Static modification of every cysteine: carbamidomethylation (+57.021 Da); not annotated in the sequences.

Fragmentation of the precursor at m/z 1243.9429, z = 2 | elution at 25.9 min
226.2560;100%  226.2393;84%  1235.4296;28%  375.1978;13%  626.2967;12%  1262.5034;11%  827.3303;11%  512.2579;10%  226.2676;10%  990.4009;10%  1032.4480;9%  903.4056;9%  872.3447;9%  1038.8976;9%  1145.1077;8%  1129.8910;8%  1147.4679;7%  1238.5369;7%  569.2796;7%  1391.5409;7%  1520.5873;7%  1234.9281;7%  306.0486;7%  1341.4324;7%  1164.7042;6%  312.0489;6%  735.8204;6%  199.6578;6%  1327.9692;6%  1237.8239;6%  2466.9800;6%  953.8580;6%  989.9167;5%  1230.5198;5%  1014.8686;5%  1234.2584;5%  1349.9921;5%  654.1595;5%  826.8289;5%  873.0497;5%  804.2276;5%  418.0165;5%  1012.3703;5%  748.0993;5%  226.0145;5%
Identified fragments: 375.20: y5; 512.26: y6; 569.28: y7; 626.30: y8; 804.23: b7; 903.41: y11; 1014.87: y20^2; 1032.45: y12; 1129.89: y22^2; 1147.47: y13; 1234.93: parent-H2O^2; 1235.43: parent-NH3^2; 1262.50: y14; 1391.54: y15; 1520.59: y16
Candidate sequences:
1. NNDDDDDYEEDDEGGYGGHGGGGK - 99%
Formula: C97H131N29O49
Precursor error: +2.5 ppm
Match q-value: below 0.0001
Neutral mass: 2485.871 Da
Residues whose order the peaks leave open: G14-Y16, G20-K24

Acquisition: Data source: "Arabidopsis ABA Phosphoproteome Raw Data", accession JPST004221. The analysed material came from Arabidopsis thaliana. Recorded for this sample: strain: Col-0; genotype: wild type; material: shoot; treatment: abscisic acid (ABA); dose: 50 µM; time: 90 min; extract: phosphopeptide enrichment (HAMMOC). Digestion enzyme: trypsin. Acquisition: HCD on Q Exactive.